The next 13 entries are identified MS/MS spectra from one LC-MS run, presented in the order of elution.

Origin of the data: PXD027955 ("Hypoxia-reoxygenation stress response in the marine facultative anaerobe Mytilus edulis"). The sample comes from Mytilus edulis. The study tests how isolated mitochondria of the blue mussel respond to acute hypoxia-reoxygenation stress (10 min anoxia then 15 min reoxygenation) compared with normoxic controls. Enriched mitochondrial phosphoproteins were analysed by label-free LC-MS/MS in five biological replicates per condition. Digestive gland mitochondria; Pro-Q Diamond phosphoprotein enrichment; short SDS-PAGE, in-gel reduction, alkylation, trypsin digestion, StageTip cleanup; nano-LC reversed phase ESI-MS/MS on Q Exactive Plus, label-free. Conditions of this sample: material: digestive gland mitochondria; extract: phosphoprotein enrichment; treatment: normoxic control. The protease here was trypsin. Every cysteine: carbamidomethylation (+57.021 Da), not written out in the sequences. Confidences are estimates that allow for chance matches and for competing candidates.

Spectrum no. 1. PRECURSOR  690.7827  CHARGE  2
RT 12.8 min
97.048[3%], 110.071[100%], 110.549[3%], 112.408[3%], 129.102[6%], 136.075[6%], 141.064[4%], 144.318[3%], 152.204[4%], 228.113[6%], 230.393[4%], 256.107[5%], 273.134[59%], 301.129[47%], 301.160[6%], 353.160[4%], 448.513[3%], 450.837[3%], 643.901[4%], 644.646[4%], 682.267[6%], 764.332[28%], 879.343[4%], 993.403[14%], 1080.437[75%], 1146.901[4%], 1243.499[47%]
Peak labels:
  110.071 imm(H)
  1080.437 y9
  273.134 a2
  301.129 b2
  1243.499 y10
  764.332 y6
  993.403 y8
  682.267 p-NH3^2
  136.075 imm(Y)
Best match: HYSNDNECVSR
Estimated probability: 90%
Close rivals: none in contention

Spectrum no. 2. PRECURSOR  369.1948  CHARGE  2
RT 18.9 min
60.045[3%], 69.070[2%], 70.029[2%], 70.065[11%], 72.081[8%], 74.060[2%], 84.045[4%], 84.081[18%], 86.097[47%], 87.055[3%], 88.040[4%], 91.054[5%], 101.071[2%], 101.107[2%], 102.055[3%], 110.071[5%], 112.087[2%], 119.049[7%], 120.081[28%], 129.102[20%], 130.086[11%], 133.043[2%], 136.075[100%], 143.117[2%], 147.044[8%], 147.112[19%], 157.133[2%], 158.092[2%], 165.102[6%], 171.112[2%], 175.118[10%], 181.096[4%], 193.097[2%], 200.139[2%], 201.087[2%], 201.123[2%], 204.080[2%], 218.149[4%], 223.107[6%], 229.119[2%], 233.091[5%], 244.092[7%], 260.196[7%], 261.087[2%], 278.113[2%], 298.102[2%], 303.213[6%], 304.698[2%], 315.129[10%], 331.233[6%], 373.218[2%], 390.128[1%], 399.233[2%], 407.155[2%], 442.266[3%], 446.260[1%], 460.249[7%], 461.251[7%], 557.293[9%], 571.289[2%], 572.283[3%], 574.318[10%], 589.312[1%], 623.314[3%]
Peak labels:
  136.075 imm(Y)
  86.097 imm(L/I)
  129.102 y1-H2O
  147.112 y1
  84.081 imm(K-NH3)
  130.086 y1-NH3
  574.318 y6
  557.293 y6-NH3
  244.092 internal-AGD
  331.233 y3
  88.040 imm(D)
  218.149 y2
  201.123 y2-NH3
  101.107 imm(K)
  229.119 internal-DL
  200.139 y2-H2O
  407.155 b4
  446.260 y4
Best match: YAGDLAK
Estimated probability: 99%
Close rivals: none in contention

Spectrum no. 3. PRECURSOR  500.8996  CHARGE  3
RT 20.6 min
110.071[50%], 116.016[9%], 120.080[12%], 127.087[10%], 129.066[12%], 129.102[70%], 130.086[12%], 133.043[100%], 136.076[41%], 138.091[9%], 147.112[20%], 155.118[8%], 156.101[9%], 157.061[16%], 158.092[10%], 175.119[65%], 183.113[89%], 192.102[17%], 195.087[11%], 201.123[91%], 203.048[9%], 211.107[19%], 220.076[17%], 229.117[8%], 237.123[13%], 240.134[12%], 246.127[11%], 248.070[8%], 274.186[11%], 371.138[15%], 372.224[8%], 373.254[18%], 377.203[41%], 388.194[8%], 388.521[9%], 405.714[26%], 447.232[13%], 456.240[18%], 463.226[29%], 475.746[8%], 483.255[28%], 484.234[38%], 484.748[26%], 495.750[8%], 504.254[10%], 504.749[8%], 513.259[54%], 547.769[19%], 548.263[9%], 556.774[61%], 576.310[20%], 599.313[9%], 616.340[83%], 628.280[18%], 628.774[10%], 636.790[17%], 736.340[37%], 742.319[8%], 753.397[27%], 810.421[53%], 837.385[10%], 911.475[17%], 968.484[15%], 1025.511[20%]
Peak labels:
  133.043 imm(C(cam))
  201.123 a2
  616.340 y5
  175.119 y1
  556.774 y11^2
  513.259 y10^2
  810.421 y7
  110.071 imm(H)
  377.203 y6^2
  753.397 y6
  484.748 y9^2
  405.714 y7^2
  1025.511 y10
  547.769 y11-H2O^2
  211.107 b2-H2O
  456.240 y8^2
  373.254 y3
  628.280 y12-NH3^2
  911.475 y8
  636.790 y12^2
  220.076 internal-CS-CO
  968.484 y9
  371.138 b3-H2O
  447.232 y8-H2O^2
  274.186 y2
  195.087 internal-GH
  504.254 y10-H2O^2
  158.092 y1-NH3
  599.313 y5-NH3
  548.263 y11-NH3^2
  504.749 y10-NH3^2
  475.746 y9-H2O^2
  229.117 b2
  248.070 internal-CS
Best match: EVCSGGTGHNEVVR
Estimated probability: 99%
Close rivals: none in contention
Probably mixed in: YTCISSNR, 2+, precursor 500.73. Ions: y4 463.226, y5 576.310, y6 736.340, y7 837.385

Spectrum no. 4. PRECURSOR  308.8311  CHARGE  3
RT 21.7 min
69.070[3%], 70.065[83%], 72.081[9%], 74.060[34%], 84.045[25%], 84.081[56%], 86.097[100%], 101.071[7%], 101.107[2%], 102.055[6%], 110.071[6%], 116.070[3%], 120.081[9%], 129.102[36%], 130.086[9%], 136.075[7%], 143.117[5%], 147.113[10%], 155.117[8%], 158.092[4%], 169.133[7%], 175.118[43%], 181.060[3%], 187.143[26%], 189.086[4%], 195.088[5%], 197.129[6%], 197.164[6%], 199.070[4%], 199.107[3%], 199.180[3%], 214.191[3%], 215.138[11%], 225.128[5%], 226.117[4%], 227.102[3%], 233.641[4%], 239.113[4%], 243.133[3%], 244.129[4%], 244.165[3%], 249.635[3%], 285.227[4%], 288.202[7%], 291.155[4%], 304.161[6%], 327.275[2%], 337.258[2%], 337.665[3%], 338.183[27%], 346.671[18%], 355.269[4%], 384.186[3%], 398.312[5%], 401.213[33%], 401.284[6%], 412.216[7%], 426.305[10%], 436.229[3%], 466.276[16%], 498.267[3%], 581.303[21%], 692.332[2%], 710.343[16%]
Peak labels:
  86.097 imm(L/I)
  84.081 imm(K-NH3)
  175.118 y1
  74.060 a1
  338.183 y2
  187.143 a2
  84.045 imm(E-H2O)
  581.303 y4
  346.671 y5-H2O^2
  466.276 y3
  710.343 y5
  215.138 b2
  136.075 imm(Y)
  412.216 y6^2
  102.055 imm(E)
  197.129 b2-H2O
  225.128 y3-NH3^2
  291.155 y4^2
  244.129 internal-DK
  233.641 y3^2
  158.092 y1-NH3
  243.133 internal-LE
  101.107 imm(K)
  692.332 y5-H2O
Best match: TLEDKYR
Estimated probability: 99%
Close rivals: none in contention

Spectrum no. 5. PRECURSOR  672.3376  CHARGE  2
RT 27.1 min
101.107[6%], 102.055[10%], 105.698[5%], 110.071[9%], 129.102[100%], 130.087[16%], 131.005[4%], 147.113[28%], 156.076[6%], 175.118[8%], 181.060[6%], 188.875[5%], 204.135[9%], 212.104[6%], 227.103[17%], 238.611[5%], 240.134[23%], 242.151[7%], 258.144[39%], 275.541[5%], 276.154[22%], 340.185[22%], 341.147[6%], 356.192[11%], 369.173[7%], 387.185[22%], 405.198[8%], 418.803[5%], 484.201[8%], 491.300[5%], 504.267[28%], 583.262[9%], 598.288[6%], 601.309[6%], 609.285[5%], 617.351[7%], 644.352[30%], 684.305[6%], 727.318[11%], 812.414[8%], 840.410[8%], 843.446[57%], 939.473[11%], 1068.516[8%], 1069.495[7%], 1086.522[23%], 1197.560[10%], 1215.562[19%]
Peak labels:
  129.102 y1-H2O
  843.446 y7
  258.144 b2
  147.113 y1
  504.267 y4
  240.134 b2-H2O
  1086.522 y9
  387.185 b3
  276.154 y2
  340.185 internal-PEI
  1215.562 y10
  227.103 internal-PE
  130.087 y1-NH3
  939.473 b8
  727.318 b6
  102.055 imm(E)
  1197.560 b10
  484.201 b4-NH3
  840.410 b7
  812.414 a7
  405.198 y3
  1068.516 b9
  617.351 y5
  1069.495 y9-NH3
  369.173 b3-H2O
  341.147 internal-ENP
  598.288 b5
  101.107 a1
  212.104 internal-NP
Best match: KEENPEIVEEK
Estimated probability: 99%
Close rivals: none in contention

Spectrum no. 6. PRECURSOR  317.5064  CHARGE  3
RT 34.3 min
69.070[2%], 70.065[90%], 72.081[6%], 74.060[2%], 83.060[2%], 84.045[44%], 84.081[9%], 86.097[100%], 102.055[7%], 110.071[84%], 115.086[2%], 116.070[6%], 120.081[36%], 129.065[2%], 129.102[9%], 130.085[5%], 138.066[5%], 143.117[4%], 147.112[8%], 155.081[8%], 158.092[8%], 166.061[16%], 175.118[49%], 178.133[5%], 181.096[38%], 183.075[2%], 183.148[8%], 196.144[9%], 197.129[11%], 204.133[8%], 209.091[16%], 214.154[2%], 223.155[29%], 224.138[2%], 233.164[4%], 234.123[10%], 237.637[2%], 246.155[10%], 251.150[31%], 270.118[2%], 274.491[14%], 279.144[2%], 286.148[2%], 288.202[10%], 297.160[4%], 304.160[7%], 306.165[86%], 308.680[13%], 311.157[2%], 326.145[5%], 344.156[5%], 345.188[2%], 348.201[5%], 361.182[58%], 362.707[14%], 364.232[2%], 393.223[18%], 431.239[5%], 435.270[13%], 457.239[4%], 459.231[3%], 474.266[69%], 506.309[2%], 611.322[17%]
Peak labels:
  86.097 imm(L/I)
  70.065 imm(P)
  306.165 y5^2
  110.071 imm(H)
  474.266 y4
  361.182 y3
  175.118 y1
  84.045 imm(E-H2O)
  181.096 y3^2
  251.150 internal-IH
  223.155 internal-IH-CO
  611.322 y5
  209.091 b2-H2O
  274.491 y7^3
  362.707 y6^2
  158.092 y1-NH3
  102.055 a1
  304.160 y2
  348.201 internal-PIH
  344.156 y3-NH3
  457.239 y4-NH3
  297.160 y5-H2O^2
  459.231 b4-H2O
  364.232 internal-IHL
  237.637 y4^2
  286.148 y2-H2O
Best match: EPIHLGER
Estimated probability: 99%
Close rivals: none in contention

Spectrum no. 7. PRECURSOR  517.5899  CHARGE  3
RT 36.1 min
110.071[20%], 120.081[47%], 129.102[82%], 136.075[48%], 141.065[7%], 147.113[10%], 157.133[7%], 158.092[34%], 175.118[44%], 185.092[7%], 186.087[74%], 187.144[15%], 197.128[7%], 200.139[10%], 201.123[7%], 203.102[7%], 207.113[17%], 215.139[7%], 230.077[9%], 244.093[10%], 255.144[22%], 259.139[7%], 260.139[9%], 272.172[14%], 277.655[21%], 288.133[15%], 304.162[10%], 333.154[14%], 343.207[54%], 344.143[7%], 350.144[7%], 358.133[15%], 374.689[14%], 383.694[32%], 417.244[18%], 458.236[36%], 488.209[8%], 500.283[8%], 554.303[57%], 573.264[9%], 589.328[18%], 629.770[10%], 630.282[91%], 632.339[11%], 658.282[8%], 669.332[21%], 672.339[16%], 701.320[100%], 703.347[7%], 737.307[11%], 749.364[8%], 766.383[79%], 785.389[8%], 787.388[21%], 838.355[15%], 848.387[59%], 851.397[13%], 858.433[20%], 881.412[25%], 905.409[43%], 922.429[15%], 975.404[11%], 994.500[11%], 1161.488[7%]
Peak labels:
  766.383 y6
  554.303 y4
  175.118 y1
  158.092 y1-NH3
  383.694 y6^2
  881.412 y7
  669.332 y5
  277.655 y4^2
  110.071 imm(H)
  417.244 y3
  358.133 internal-NDQ
  374.689 y6-H2O^2
  994.500 y8
  200.139 b2
  304.162 y2
  749.364 y6-NH3
  350.144 internal-PDH
Best match: AKNDQIDPDHLER
Estimated probability: 99%
Close rivals: none in contention

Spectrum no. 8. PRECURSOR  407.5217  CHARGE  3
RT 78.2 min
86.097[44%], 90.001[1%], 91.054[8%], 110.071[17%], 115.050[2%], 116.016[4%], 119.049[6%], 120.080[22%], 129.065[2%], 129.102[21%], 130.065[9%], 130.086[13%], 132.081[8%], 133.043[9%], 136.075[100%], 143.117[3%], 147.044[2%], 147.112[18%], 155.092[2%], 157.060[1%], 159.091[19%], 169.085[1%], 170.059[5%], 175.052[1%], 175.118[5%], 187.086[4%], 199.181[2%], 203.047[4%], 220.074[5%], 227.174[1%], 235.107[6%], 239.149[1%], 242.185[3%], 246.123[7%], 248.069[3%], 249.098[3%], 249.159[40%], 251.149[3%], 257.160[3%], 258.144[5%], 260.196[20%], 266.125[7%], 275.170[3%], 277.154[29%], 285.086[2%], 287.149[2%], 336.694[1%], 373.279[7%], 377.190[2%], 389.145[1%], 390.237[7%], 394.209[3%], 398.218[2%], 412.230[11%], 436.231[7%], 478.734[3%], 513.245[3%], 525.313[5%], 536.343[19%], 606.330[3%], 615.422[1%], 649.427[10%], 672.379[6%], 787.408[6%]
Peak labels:
  86.097 imm(L/I)
  120.080 imm(F)
  129.102 y1-H2O
  159.091 imm(W)
  147.112 y1
  110.071 imm(H)
  130.086 y1-NH3
  412.230 y3
  133.043 a1
  672.379 y5
  787.408 y6
  525.313 y4
  220.074 a2
  258.144 y2-NH3
  275.170 y2
  257.160 y2-H2O
  513.245 internal-DFLH
  394.209 y6^2
  248.069 b2
  478.734 y7-NH3^2
  398.218 internal-FLH
  336.694 y5^2
  389.145 internal-SWD
Best match: CSWDFLHQK
Estimated probability: 99%
Close rivals: none in contention

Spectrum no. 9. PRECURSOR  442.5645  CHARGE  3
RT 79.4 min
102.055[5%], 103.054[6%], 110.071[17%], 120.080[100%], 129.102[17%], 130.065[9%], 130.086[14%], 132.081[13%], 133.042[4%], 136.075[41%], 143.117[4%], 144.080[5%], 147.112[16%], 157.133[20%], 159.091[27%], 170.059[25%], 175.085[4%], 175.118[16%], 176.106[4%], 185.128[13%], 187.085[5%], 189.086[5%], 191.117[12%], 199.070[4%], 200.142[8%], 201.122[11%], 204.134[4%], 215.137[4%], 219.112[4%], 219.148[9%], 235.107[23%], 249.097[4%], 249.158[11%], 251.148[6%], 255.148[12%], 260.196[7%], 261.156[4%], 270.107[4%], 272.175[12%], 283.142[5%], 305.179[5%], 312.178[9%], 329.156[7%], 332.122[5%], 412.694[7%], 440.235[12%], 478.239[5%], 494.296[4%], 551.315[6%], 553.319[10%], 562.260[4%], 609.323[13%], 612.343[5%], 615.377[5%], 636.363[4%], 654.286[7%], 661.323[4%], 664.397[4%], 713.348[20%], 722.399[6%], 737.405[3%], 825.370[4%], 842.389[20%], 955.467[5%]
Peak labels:
  159.091 imm(W)
  842.389 y6
  713.348 y5
  110.071 imm(H)
  175.118 y1
  440.235 y3
  272.175 a2
  553.319 y4
  312.178 y2
  412.694 y6-H2O^2
  478.239 y7^2
  955.467 y7
  102.055 imm(E)
  133.042 imm(C(cam))
  825.370 y6-NH3
Best match: WLALECIQHR
Estimated probability: 99%
Close rivals: none in contention

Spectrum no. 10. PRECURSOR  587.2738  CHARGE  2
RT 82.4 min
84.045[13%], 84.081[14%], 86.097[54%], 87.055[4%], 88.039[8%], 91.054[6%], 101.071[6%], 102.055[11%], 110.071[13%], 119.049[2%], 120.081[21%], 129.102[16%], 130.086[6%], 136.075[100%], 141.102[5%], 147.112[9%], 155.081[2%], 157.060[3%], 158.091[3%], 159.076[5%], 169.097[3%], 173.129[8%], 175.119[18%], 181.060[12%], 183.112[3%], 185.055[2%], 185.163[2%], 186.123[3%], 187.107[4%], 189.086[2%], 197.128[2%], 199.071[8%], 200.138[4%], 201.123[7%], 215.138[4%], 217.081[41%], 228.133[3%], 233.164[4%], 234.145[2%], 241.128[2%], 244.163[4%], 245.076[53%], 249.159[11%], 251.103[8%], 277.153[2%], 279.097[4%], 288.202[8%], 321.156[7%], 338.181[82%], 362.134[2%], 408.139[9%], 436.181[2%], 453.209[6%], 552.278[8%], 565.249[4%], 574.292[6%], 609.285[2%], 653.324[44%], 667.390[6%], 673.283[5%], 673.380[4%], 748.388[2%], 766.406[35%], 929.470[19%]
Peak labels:
  136.075 imm(Y)
  338.181 y2
  86.097 imm(L/I)
  245.076 b2
  653.324 y5
  217.081 a2
  766.406 y6
  929.470 y7
  175.119 y1
  84.045 imm(E-H2O)
  102.055 imm(E)
  249.159 internal-YL-CO
  408.139 b3
  552.278 y4
  251.103 internal-DY-CO
  88.039 a1
  173.129 internal-TV-CO
  201.123 internal-TV
  321.156 y2-NH3
  453.209 y3
  215.138 internal-LT
  279.097 internal-DY
  158.091 y1-NH3
  183.112 internal-TV-H2O
  277.153 internal-YL
  197.128 internal-LT-H2O
  436.181 y3-NH3
Best match: DEYLTVDYR
Estimated probability: 99%
Close rivals: none in contention

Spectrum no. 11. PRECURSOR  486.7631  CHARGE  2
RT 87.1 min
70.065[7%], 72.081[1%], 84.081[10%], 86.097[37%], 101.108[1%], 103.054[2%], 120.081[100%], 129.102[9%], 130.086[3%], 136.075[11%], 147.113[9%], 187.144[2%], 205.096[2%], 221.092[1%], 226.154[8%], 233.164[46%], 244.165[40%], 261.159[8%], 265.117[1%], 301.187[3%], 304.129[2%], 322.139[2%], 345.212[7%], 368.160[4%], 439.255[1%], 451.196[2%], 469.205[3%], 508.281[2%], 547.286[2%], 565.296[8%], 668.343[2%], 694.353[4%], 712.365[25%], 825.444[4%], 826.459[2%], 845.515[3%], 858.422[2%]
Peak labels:
  120.081 imm(F)
  233.164 a2
  244.165 y2
  86.097 imm(L/I)
  712.365 y6
  136.075 imm(Y)
  84.081 imm(K-NH3)
  147.113 y1
  129.102 y1-H2O
  565.296 y5
  226.154 y2-H2O
  261.159 b2
  345.212 y3
  70.065 imm(P)
  368.160 internal-FGY
  694.353 y6-H2O
  825.444 y7
  130.086 y1-NH3
  469.205 internal-FGYT
  322.139 internal-GYT
  205.096 internal-FG
  508.281 y4
  547.286 y5-H2O
  304.129 internal-GYT-H2O
  101.108 imm(K)
  265.117 internal-YT
  221.092 internal-GY
Best match: FLFGYTPK
Estimated probability: 99%
Close rivals: none in contention

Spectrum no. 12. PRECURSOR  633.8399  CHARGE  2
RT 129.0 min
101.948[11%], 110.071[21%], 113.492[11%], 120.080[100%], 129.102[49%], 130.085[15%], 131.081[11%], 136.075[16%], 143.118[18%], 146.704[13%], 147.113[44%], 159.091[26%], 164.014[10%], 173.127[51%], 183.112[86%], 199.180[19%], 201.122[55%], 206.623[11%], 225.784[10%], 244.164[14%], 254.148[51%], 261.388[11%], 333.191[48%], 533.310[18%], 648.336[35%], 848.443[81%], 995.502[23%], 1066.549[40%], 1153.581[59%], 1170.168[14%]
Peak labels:
  120.080 imm(F)
  183.112 b2-H2O
  848.443 y7
  1153.581 y10
  201.122 b2
  254.148 b3-H2O
  173.127 a2
  129.102 y1-H2O
  333.191 y2
  147.113 y1
  1066.549 y9
  648.336 y5
  159.091 imm(W)
  995.502 y8
  533.310 y4
  130.085 y1-NH3
  244.164 a3
Best match: ISAFSLDSLWK
Estimated probability: 99%
Close rivals: none in contention

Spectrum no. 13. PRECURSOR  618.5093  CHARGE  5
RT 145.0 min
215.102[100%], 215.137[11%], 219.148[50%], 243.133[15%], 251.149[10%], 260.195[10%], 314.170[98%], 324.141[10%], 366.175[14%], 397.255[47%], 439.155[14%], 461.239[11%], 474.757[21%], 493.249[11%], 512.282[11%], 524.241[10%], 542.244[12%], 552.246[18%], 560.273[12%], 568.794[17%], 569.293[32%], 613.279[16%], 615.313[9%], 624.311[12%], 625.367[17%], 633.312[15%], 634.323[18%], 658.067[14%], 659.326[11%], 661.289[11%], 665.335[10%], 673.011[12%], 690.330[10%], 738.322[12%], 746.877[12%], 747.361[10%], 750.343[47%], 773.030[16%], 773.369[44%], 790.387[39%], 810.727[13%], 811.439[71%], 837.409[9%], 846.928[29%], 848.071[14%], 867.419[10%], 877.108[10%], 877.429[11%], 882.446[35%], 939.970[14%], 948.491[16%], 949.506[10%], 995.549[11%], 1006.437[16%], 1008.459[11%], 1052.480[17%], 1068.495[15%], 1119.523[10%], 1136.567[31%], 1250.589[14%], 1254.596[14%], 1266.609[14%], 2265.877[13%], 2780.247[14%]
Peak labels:
  215.102 b2
  314.170 b3
  811.439 y6
  397.255 y3
  790.387 y13^2
  1136.567 y9
  846.928 y14^2
  474.757 y7^2
  568.794 y9^2
  625.367 y5
  948.491 y7
  773.030 y19^3
  613.279 internal-PTIDDA
  243.133 internal-IE
  633.312 y10^2
  366.175 internal-LDH
  439.155 internal-DDAH
  939.970 y15^2
  810.727 y20^3
  542.244 internal-PTIDD
  560.273 y9-NH3^2
  624.311 y10-H2O^2
  746.877 y12^2
  461.239 b4
  659.326 b6
  215.137 internal-TI
  512.282 y4
  251.149 internal-HI
  260.195 y2
Best match: DVVFPTIDDAHWLSNIESTHWLDHIK
Estimated probability: 99%
Close rivals: none in contention